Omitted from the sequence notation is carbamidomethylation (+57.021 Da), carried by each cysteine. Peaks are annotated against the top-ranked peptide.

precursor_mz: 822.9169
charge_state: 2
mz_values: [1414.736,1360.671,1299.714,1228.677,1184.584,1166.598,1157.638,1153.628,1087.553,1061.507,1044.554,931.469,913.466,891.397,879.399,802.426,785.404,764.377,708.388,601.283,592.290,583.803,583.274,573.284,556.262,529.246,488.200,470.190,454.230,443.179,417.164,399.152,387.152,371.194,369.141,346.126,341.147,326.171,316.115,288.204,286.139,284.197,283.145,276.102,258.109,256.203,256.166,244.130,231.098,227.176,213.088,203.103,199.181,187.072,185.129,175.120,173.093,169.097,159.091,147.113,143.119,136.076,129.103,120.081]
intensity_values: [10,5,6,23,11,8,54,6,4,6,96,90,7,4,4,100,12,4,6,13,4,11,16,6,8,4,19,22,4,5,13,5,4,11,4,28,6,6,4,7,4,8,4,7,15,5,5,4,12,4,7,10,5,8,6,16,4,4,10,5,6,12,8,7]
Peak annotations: 175.120: y1 +R | 592.290: y5 | 802.426: y7 +PL | 931.469: y8 +E | 1044.554: y9 +I | 1157.638: y10 +L | 1228.677: y11 +A | 1299.714: y12 +A | 1414.736: y13 +D | 231.098: b2 +TE | 346.126: b3 +D | 417.164: b4 +A | 488.200: b5 +A | 601.283: b6 +L | 785.404: y7-NH3 | 913.466: y8-H2O | 213.088: b2-H2O | 399.152: b4-H2O | 470.190: b5-H2O | 583.274: b6-H2O | 203.103: a2 | 185.129: internal AL | 187.072: internal DA | 199.181: internal LI-CO | 227.176: internal LI | 256.166: internal AAL | 258.109: internal DAA | 316.115: internal EDA | 371.194: internal DAAL | 387.152: internal EDAA | 529.246: internal PLSCA
First choice: TEDAALIEPLSCAVR (prob. 0.99)
Modified residues: only the fixed ones; Molecular formula: C69H117N19O25S; Calculated monoisotopic mass: 1643.8189 Da; Mass error: +0.2 ppm; Intensity explained: 76%; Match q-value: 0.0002; Species: Streptomyces rimosus; Residues the ladder does not order: T1-E2, P9-L10, S11-V14

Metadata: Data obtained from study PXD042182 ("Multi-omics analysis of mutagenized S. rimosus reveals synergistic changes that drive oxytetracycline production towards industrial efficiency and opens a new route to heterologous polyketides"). The biological material was derived from Streptomyces rimosus subsp. rimosus. Sample details: material: cells. Protease used: trypsin. For these measurements the instrument was Q Exactive HF. Processing: isotope clusters collapsed and converted to charge 1; other peaks left as measured.